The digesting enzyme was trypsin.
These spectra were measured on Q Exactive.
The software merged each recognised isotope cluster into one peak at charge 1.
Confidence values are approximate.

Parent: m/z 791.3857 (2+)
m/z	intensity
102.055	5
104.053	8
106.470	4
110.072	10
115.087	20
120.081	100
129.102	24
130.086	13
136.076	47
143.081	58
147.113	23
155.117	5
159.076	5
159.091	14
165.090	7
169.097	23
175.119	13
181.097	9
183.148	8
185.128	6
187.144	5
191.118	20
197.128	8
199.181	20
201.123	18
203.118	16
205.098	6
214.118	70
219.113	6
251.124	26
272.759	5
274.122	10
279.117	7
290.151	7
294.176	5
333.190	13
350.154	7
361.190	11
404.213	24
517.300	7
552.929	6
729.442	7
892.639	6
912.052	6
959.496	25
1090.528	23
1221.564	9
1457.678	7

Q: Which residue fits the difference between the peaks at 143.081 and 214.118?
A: It works out to 71.037, which fits alanine (A) (residue mass 71.037).

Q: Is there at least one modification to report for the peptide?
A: No, none to report.

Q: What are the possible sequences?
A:
* AAAFMMDDVLLAGEK | 99%

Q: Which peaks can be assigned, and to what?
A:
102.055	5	immonium E
104.053	8	immonium M
106.470	4	unassigned
110.072	10	unassigned
115.087	20	a2+
120.081	100	immonium F
129.102	24	y1-H2O+
130.086	13	y1-NH3+
136.076	47	unassigned
143.081	58	b2+
147.113	23	y1+
155.117	5	unassigned
159.076	5	unassigned
159.091	14	unassigned
165.090	7	unassigned
169.097	23	unassigned
175.119	13	unassigned
181.097	9	unassigned
183.148	8	unassigned
185.128	6	int(LA)
187.144	5	unassigned
191.118	20	int(AF-CO)
197.128	8	unassigned
199.181	20	unassigned
201.123	18	unassigned
203.118	16	unassigned
205.098	6	unassigned
214.118	70	b3+
219.113	6	int(AF)
251.124	26	unassigned
272.759	5	unassigned
274.122	10	unassigned
279.117	7	int(FM)
290.151	7	int(AAF)
294.176	5	unassigned
333.190	13	a4+
350.154	7	int(AFM)
361.190	11	b4+
404.213	24	y4+
517.300	7	y5+
552.929	6	unassigned
729.442	7	y7+
892.639	6	unassigned
912.052	6	unassigned
959.496	25	y9+
1090.528	23	y10+
1221.564	9	y11+
1457.678	7	unassigned

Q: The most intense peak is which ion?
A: m/z 120.081 is assigned as immonium F, that is, the immonium ion of phenylalanine.